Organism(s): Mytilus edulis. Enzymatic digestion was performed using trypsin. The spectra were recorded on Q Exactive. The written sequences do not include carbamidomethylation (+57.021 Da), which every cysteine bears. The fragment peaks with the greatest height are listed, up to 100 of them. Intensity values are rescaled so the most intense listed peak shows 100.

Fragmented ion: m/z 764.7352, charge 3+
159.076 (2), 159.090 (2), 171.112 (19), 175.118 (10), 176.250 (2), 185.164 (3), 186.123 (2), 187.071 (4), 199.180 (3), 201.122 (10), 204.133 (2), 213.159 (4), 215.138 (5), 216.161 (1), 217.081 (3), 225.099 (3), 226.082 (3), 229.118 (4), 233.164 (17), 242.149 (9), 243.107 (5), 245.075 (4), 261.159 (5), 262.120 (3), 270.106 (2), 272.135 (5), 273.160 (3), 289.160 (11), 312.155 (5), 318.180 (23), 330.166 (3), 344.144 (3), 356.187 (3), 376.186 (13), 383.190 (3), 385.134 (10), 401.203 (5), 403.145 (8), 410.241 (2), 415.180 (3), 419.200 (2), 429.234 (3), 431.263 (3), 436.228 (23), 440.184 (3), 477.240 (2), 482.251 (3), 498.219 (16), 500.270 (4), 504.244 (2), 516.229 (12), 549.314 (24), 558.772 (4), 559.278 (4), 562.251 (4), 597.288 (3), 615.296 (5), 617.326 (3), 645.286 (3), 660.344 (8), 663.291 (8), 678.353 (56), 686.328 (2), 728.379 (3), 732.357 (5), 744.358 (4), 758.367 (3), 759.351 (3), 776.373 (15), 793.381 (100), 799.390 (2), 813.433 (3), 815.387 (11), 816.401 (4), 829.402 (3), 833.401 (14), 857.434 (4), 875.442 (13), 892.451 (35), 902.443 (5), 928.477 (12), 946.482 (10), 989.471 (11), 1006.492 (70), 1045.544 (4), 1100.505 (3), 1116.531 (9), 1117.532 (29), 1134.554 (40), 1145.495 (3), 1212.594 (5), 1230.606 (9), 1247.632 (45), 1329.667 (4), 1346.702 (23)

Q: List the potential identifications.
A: AVFLDADTLVLQNVDELFNR
Estimated confidence: 99%
Next best: none found

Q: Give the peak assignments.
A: DA-28 internal at 159.076; b2 at 171.112; y1 at 175.118; LV-28 internal at 185.164; DA internal at 187.071; LD-28 internal at 201.122; LV internal at 213.159; TL internal at 215.138; DT internal at 217.081; LD internal at 229.118; FL-28 internal at 233.164; LQ internal at 242.149; QN internal at 243.107; DE internal at 245.075; FL internal at 261.159; FN internal at 262.120; y2-17 at 272.135; y2 at 289.160; DTL-18 internal at 312.155; b3 at 318.180; DTL internal at 330.166; VDE internal at 344.144; FLD internal at 376.186; ADTL internal at 401.203; DADT internal at 403.145; LDAD internal at 415.180; y3-17 at 419.200; DTLV internal at 429.234; b4 at 431.263; y3 at 436.228; ELFN internal at 504.244; y4 at 549.314; y9-18^2 at 558.772; y9-18^2 isotope at 559.278; b6 at 617.326; y5-18 at 660.344; y5 at 678.353; b7 at 732.357; y6 at 793.381; b8-18 at 815.387; b8 at 833.401; y7 at 892.451; b9-18 at 928.477; b9 at 946.482; y8-17 at 989.471; y8 at 1006.492; b10 at 1045.544; y9-18 at 1116.531; y9-17 at 1117.532; y9 at 1134.554; y10-17 at 1230.606; y10 at 1247.632; y11-17 at 1329.667; y11 at 1346.702

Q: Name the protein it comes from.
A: glycogenin glucosyltransferase (MEDL_15825, A0A8S3R298), residues 102 to 121.

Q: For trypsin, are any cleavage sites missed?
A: None.